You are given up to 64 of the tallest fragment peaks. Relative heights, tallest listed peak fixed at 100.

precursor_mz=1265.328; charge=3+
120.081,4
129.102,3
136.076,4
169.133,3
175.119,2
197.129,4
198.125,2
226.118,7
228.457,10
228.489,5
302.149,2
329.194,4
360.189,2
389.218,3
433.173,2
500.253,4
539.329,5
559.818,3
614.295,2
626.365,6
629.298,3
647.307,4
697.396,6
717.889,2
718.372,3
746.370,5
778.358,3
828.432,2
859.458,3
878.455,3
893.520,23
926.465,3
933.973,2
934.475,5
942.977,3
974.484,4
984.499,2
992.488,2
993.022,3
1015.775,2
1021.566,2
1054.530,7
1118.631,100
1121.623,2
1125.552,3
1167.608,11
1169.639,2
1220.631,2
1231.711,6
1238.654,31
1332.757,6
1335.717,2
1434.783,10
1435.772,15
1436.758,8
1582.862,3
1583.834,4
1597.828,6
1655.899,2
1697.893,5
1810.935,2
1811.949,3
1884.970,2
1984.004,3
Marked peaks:
F immonium: 120.081
Y immonium: 136.076
int(PV-CO): 169.133
y1: 175.119
int(PV): 197.129
int(PQ-CO): 198.125
int(PQ): 226.118
y3: 329.194
int(PVY): 360.189
b3: 389.218
y5: 539.329
y11++: 559.818
y6: 626.365
int(PVYGTE): 647.307
y7: 697.396
b14++: 717.889
b6: 718.372
b17++: 878.455
y9: 893.520
b8: 926.465
b18-H2O++: 933.973
b18-NH3++: 934.475
b18++: 942.977
y10: 1021.566
b10: 1054.530
y11: 1118.631
b11: 1167.608
b12-H2O: 1220.631
y12: 1231.711
b12: 1238.654
y13: 1332.757
b13: 1335.717
b14: 1434.783
y14: 1435.772
y15: 1582.862
b15: 1597.828
y16: 1697.893
y17: 1810.935
y17 isotope: 1811.949
b18: 1884.970
b19: 1984.004
Suggested sequence: IFQLSEAHGALAPVYGTEVLDFCTLPQPVASPIGPR 99%
Chemical formula: C174H269N43O50S; Calculated monoisotopic mass: 3792.9549 Da; Intensity explained: 80%; Backbone bonds with an ion: 25 of 35; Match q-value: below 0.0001; Protein match: Helicase SRCAP (SRCAP, Q6ZRS2); Protein positions: 1904-1939; Neutral mass: 3792.962 Da; Order taken from the database: I1-Q3, L4-E6, A7-H8, G9-A10, G16-T17, P28-V29, P32-I33, G34-P35

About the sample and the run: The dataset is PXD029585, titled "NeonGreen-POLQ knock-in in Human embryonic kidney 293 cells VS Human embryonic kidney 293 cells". The sample was prepared from Homo sapiens. The sample: strain: HEK-293T; material: nuclear extract; extract: mNeonGreen-Trap immunoprecipitation. Digestion protease: trypsin. Instrument: Orbitrap Exploris 480, HCD.